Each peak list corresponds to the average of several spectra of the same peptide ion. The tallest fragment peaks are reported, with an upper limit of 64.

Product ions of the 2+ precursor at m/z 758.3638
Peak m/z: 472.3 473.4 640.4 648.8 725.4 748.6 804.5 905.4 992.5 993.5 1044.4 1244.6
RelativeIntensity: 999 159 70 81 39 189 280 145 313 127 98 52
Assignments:
472.3 → y4
804.5 → y7
905.4 → y8
992.5 → y9
1044.4 → b10
640.4 → y6-NH3
473.4 → y4 M+1
993.5 → y9 M+1
Call: LS[Phospho]AGDSTFGKPTVR, probability 80%; else LSAGDS[Phospho]TFGKPTVR, probability 5%

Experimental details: Material from Plasmodium falciparum was analysed. The method of fragmentation was CID. Fragment tolerance: 0.5 m/z.